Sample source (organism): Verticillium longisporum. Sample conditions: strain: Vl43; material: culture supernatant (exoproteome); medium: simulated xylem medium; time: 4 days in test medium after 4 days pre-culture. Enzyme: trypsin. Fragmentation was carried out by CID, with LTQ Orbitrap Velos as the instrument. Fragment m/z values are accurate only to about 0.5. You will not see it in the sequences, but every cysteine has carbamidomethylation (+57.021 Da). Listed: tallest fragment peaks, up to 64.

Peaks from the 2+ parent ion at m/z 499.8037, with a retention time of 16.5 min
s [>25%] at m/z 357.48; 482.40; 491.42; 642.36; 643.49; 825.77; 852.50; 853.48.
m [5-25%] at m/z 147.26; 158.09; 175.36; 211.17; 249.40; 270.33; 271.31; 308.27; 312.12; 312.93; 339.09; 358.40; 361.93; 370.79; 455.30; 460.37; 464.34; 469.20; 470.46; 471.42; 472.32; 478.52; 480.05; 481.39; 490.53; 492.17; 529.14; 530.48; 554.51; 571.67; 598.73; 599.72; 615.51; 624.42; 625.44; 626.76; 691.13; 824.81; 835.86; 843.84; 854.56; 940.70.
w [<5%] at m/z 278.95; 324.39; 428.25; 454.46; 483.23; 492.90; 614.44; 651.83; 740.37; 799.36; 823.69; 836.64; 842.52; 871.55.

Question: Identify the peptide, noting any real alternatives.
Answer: RIAETAPIK
Assignment confidence: confident, 99%

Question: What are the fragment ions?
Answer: y1 (147.26); b2 (270.33); b3-NH3 (324.39); y3 (357.48); y3 13C (358.40); b4 (470.46); b5-NH3 (554.51); b5 (571.67); a6 (614.44); b6-H2O (624.42); b6-NH3 (625.44); b6 (642.36); y8 (842.52); b8 (852.50)

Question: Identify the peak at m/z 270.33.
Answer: mz=270.33; ion=b2; description=the first 2 residues (RI), charge 1+

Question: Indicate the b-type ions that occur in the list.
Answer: b2, b4, b5, b6 and b8.